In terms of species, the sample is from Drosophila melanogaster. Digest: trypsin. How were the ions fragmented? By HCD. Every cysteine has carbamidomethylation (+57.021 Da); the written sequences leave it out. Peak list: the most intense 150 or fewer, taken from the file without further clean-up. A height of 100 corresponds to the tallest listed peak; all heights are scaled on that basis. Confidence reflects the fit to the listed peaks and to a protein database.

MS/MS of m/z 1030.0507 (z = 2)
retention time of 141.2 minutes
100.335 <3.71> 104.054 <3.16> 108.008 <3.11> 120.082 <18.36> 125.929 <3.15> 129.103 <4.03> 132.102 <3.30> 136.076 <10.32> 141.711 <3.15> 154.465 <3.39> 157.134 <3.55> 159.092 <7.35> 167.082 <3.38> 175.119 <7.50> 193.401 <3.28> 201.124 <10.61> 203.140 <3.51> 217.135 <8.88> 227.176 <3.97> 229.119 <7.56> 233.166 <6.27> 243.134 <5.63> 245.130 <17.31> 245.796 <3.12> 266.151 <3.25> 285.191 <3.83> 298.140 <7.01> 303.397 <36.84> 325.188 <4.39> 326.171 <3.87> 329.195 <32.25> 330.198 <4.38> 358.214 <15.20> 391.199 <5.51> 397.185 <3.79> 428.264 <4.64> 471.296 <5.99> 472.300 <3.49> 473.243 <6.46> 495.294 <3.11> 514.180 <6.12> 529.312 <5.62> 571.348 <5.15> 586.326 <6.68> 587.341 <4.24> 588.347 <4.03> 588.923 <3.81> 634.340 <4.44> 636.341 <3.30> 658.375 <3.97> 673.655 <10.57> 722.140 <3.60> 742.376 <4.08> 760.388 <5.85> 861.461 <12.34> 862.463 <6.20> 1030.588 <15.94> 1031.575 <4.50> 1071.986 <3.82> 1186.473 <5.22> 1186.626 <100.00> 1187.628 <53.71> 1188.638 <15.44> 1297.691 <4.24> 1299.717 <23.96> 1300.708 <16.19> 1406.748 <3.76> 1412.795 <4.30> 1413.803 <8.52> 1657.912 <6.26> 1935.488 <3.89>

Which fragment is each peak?
mz,ion
120.082,F immonium
175.119,y1
201.124,a2
217.135,int PF-28
227.176,int IL
229.119,b2
245.130,int PF
298.140,b3-18
326.171,int PID
329.195,y3
330.198,y3+i
358.214,int PFI
428.264,y4
471.296,int PFIL
472.300,int PFIL+i
529.312,y5
658.375,y6-18
742.376,b7-18
760.388,b7
861.461,y8
862.463,y8+i
1186.626,y11
1187.628,y11+i
1188.638,y11+2i
1299.717,y12
1412.795,y13

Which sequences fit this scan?
DISSPFILPIDNAFTVPGR 0.99